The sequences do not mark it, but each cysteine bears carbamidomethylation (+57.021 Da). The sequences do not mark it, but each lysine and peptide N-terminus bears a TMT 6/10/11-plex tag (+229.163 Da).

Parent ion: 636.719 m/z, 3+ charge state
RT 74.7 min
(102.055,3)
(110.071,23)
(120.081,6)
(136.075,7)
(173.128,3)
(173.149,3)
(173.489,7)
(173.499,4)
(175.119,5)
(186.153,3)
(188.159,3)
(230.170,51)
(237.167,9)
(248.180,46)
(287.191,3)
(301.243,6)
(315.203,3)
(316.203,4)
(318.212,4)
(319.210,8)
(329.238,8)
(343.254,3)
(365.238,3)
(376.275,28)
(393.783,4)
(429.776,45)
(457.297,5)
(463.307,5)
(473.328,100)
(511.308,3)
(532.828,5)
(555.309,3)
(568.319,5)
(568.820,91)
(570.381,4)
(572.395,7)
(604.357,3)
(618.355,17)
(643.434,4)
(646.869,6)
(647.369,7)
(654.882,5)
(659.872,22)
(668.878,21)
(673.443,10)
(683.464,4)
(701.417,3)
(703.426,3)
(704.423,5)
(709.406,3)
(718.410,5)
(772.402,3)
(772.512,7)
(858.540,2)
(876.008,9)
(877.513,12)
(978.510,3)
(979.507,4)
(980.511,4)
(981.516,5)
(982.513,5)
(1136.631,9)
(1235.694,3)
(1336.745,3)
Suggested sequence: VKGDYDVTVPK, probability 99%
PTMs: only the fixed ones | Calculated monoisotopic mass: 1907.1336 Da | Share of listed intensity explained: 65% | Bond coverage: 8 of 10 | Precursor neutral mass: 1907.135 Da | Order not shown by the fragments: K2-D4
Identified fragments: 376.275 is y(1); 473.328 is y(2); 237.167 is y(2) 2+; 572.395 is y(3); 673.443 is y(4); 772.512 is y(5); 329.238 is b(1); 858.540 is b(4); 429.776 is b(4) 2+; 511.308 is b(5) 2+; 1136.631 is b(6); 568.820 is b(6) 2+; 1235.694 is b(7); 618.355 is b(7) 2+; 1336.745 is b(8); 668.878 is b(8) 2+; 718.410 is b(9) 2+; 659.872 is b(8)-H2O 2+; 709.406 is b(9)-H2O 2+; 301.243 is a(1); 136.075 is Y immonium; 230.170 is cleaved tag

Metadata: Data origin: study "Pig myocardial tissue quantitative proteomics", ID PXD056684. The sample was sourced from Sus scrofa domesticus. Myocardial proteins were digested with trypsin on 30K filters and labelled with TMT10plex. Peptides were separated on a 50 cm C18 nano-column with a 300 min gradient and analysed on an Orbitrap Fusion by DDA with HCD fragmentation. Sample conditions: strain: Large White; material: myocardial tissue. The enzyme used for digestion was trypsin. Fragment spectra were generated by HCD and measured on Orbitrap Fusion.